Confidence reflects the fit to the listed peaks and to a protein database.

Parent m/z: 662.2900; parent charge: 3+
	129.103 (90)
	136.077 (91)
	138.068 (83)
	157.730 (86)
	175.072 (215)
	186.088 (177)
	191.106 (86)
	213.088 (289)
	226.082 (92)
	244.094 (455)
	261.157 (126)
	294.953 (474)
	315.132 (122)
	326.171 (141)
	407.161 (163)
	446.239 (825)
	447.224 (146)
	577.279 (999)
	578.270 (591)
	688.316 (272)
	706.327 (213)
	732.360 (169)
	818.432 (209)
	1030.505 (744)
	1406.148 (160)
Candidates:
1) SSSYSEANEPDLQMANGGK	90%
Formula: C80H125N23O34S
Theoretical neutral mass: 1983.8480 Da
Cleavages seen: 6 of 18
Residues the ladder does not order: S3-E9, P10-D11, L12-Q13, A15-N16, G17-K19
Peak labels:
129.103: y1-H2O+
136.077: immonium Y
175.072: b2+
186.088: AN internal
213.088: PD internal
244.094: b3-H2O+
261.157: y3+
315.132: EAN internal
326.171: PDL internal
407.161: b4-H2O+
446.239: y5+
577.279: y6+
688.316: y7-NH3+
818.432: y8+
1030.505: y10+

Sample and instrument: The specimen is from Homo sapiens. The protein sample was treated with trypsin for digestion. Fragmentation by HCD.